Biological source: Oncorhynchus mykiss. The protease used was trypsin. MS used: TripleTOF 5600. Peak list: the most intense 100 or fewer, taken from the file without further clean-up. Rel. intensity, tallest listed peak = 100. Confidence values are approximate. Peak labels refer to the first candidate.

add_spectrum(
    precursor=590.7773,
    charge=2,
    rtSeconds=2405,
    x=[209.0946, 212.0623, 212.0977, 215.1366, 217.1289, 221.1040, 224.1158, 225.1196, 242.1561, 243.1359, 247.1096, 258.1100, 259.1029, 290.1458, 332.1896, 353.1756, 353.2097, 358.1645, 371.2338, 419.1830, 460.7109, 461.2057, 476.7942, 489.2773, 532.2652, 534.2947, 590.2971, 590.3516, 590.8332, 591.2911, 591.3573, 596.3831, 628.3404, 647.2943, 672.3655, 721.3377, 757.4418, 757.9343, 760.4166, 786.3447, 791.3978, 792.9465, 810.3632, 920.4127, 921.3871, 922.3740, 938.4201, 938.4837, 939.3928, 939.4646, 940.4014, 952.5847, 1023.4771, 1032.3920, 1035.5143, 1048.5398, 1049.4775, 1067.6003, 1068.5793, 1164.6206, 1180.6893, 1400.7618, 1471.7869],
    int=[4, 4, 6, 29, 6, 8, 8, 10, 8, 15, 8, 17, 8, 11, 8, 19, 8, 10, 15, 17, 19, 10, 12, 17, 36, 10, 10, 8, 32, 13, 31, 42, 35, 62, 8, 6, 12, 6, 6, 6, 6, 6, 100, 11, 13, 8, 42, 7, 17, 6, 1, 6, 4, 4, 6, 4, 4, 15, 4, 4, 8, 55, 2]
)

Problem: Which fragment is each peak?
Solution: 290.1458: y2+ +DR | 419.1830: y3+ +E | 532.2652: y4+ +L | 647.2943: y5+ +D | 810.3632: y6+ +Y | 938.4201: y7+ +Q | 243.1359: b2+ +EI | 920.4127: y7-H2O+ | 921.3871: y7-NH3+ | 460.7109: y7-H2O++ | 461.2057: y7-NH3++ | 225.1196: b2-H2O+ | 353.1756: b3-H2O+ | 215.1366: a2+

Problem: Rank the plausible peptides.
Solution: EIQYDLEDR - 0.99